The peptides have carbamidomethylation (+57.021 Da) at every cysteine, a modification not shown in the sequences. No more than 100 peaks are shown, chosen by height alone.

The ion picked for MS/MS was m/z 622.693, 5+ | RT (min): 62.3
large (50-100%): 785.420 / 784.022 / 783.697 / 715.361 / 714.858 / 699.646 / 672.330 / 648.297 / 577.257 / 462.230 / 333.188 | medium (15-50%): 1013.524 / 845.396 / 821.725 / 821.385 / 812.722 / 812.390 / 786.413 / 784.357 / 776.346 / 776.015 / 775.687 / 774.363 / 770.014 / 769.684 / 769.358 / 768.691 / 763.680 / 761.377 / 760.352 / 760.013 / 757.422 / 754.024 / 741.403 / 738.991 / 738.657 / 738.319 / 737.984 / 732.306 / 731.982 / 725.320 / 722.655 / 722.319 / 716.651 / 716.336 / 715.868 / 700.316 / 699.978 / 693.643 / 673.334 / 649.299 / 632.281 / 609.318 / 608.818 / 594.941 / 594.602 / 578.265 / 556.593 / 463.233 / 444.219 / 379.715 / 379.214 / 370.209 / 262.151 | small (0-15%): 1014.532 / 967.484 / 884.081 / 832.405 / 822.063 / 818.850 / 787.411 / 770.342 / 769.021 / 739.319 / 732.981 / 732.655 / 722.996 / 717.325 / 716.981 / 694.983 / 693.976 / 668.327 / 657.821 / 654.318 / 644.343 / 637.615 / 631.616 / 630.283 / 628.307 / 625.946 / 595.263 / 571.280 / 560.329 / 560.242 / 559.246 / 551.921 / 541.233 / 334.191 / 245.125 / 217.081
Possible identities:
1. GELRDTILDWEDSLPDRDLALADEASR + a calcium ion in place of two protons (+37.947 Da) (site open) - strong, 90%
Species: Homo sapiens
What each peak is:
  217.081 int. DT
  245.125 y2-NH3
  262.151 y2
  333.188 y3
  334.191 y3 iso1
  444.219 y4-H2O
  462.230 y4
  463.233 y4 iso1
  559.246 y5-H2O
  571.280 b5
  577.257 y5
  578.265 y5 iso1
  608.818 y11 2+
  609.318 y11 2+ iso1
  630.283 y6-H2O
  637.615 y17 3+
  648.297 y6
  649.299 y6 iso1
  654.318 b6-H2O
  657.821 y12-NH3 2+
  672.330 b6
  673.334 b6 iso1
  699.646 y18 3+
  699.978 y18 3+ iso1
  700.316 y18 3+ iso2
  714.858 y13 2+
  715.361 y13 2+ iso1
  715.868 y13 2+ iso2
  722.319 b18 3+
  722.655 b18 3+ iso1
  722.996 b18 3+ iso2
  732.306 b12-H2O 2+
  737.984 y19 3+
  738.319 y19 3+ iso1
  738.657 y19 3+ iso2
  738.991 y19 3+ iso3
  757.422 a7
  760.013 b19 3+
  760.352 b19 3+ iso1
  761.377 y7
  775.687 y20 3+
  776.015 y20 3+ iso1
  776.346 y20 3+ iso2
  783.697 b20 3+
  785.420 b7
  821.385 b21 3+
  821.725 b21 3+ iso1
  822.063 b21 3+ iso2
  832.405 y8
  1013.524 b9
  1014.532 b9 iso1

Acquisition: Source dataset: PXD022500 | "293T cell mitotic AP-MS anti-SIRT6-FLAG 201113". The specimen is from Homo sapiens. Sample details: strain: HEK293T; material: cells; treatment: paclitaxel (mitotic arrest); time: mitosis; medium: DMEM with 10% fetal bovine serum; extract: anti-FLAG immunoprecipitation, in-gel digest. Peptides were generated by digestion with trypsin. MS2 spectra: HCD, acquired on Q Exactive HF.